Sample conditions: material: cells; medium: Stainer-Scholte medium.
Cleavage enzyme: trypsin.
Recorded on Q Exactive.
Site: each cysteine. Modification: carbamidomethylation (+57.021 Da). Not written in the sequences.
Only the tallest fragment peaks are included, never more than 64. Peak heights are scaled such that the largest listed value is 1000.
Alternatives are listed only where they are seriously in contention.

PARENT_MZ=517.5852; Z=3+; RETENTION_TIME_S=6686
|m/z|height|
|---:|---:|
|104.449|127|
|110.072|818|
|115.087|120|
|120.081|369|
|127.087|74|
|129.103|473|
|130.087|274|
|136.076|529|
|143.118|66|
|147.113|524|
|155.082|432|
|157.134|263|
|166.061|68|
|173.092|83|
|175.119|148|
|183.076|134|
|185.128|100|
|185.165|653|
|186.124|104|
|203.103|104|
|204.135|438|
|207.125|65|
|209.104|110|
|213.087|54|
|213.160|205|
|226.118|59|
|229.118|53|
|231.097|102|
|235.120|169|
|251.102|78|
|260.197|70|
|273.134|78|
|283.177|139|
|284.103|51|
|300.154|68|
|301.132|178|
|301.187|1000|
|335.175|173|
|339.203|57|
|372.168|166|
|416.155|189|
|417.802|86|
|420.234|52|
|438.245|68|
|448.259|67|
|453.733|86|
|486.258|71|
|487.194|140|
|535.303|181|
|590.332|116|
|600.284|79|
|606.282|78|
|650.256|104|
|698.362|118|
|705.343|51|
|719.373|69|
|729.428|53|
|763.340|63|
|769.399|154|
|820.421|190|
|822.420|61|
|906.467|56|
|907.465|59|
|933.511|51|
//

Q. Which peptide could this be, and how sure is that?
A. (-17.03)-QAALDYHAYPHPGK
P(correct): 99%
Next best: none

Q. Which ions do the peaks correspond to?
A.
m/z 147.113: y1
m/z 204.135: y2
m/z 301.187: y3
m/z 438.245: y4
m/z 535.303: y5
m/z 698.362: y6
m/z 769.399: y7
m/z 453.733: y8++
m/z 183.076: b2
m/z 129.103: y1-H2O
m/z 130.087: y1-NH3
m/z 186.124: y2-H2O
m/z 283.177: y3-H2O
m/z 420.234: y4-H2O
m/z 155.082: a2
m/z 226.118: a3
m/z 157.134: internal-AL-CO
m/z 185.128: internal-AL
m/z 207.125: internal-PH-CO
m/z 209.104: internal-HA
m/z 229.118: internal-LD
m/z 235.120: internal-PH
m/z 273.134: internal-YH-CO
m/z 300.154: internal-ALD
m/z 301.132: internal-YH
m/z 372.168: internal-YHA
m/z 416.155: internal-DYH
m/z 487.194: internal-DYHA
m/z 110.072: imm H
m/z 136.076: imm Y
Probably mixed in: VLTEAAIMGK, 2+, precursor 516.79. Ions: b2 213.160, y3 335.175, y4 448.259, y6 590.332, y7 719.373, y8 820.421, y9 933.511